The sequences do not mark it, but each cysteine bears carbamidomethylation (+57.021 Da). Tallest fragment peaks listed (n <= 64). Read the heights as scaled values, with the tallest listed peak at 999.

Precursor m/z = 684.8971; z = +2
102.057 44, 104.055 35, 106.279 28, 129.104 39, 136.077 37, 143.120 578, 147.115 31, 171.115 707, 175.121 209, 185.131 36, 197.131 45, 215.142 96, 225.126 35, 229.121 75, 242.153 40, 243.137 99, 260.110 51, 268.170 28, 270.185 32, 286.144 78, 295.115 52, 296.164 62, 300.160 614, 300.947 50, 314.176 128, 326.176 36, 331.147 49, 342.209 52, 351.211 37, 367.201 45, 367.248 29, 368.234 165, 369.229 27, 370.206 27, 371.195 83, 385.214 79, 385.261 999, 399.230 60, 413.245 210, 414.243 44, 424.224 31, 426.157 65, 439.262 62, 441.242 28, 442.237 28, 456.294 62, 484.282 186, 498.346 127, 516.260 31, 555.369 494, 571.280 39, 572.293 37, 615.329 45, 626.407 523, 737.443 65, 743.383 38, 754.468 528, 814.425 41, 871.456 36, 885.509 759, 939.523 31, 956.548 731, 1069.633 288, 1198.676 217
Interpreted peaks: 175.121 = y1; 385.261 = y3; 498.346 = y4; 555.369 = y5; 626.407 = y6; 754.468 = y7; 885.509 = y8; 956.548 = y9; 1069.633 = y10; 1198.676 = y11; 171.115 = b2; 300.160 = b3; 413.245 = b4; 484.282 = b5; 615.329 = b6; 743.383 = b7; 814.425 = b8; 367.248 = y3-H2O; 368.234 = y3-NH3; 737.443 = y7-NH3; 939.523 = y9-NH3; 143.120 = a2; 185.131 = internal LA; 215.142 = internal EL-CO; 225.126 = internal EL-H2O; 229.121 = internal VE; 242.153 = internal AGI; 243.137 = internal EL; 260.110 = internal MQ; 268.170 = internal GIP; 296.164 = internal ELA-H2O; 314.176 = internal ELA; 331.147 = internal AMQ; 342.209 = internal VEL; 102.057 = imm(E); 104.055 = imm(M)
Match: AVELAMQAGIPLR (0.99)
Modified residues: none
Share of listed intensity explained: 87%
Bond coverage: 10 of 12
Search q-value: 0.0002
Order not shown by the fragments: A1-V2, P11-L12

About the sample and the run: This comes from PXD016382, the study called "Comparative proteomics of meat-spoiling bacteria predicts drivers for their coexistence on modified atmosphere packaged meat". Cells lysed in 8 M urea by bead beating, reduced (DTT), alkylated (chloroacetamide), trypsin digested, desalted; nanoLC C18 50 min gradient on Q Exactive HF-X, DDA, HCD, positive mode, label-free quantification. Sample details: material: bacterial cells; medium: meat simulation medium; time: exponential growth phase. The protein sample was treated with trypsin for digestion. The peptide ions were fragmented by HCD; the mass spectrometer was Q Exactive HF-X.